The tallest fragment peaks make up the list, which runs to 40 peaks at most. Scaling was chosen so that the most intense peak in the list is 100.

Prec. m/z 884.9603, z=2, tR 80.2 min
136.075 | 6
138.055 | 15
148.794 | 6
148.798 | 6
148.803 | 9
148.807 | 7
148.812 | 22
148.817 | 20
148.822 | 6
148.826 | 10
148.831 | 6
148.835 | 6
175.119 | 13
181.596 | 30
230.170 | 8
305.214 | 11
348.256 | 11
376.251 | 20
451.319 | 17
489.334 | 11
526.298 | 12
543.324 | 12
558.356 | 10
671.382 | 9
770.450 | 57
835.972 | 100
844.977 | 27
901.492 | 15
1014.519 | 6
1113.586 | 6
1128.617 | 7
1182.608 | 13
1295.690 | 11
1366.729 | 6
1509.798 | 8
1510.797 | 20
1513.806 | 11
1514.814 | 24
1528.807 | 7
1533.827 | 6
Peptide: (tmtpro)-ALS(ph)VEDVGAPSLAR 99%
Modified residues: a TMTpro tag on the N-terminus and phosphorylation on S3
Error: -1.8 ppm
Share of listed intensity explained: 53%
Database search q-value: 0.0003
Protein's organism: Mus musculus
Measured neutral mass: 1767.906 Da
Assigned peaks:
precursor-H3PO4++ 835.972
y8 770.450
b1 376.251
b6-H3PO4 901.492
y1 175.119
y12-H3PO4 1182.608
y5 543.324
y5-NH3 526.298
b2 489.334
y13-H3PO4 1295.690
a1 348.256
cleaved tag 305.214
b3-H3PO4 558.356
y7 671.382
b9-H3PO4 1128.617
y11 1113.586
y10 1014.519

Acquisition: The sample was taken from Mus musculus. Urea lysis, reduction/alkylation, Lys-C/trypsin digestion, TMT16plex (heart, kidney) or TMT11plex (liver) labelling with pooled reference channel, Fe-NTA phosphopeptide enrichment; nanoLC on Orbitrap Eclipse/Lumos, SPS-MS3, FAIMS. The sample: strain: Collaborative Cross strains (mixed in multiplex); material: heart; treatment: fasted 6 hours; extract: Fe-NTA phosphopeptide enrichment; multiplexed samples: male and female mice of 58 Collaborative Cross strains plus pooled reference. Digestion of the proteins employed trypsin. Method used for fragmentation: HCD.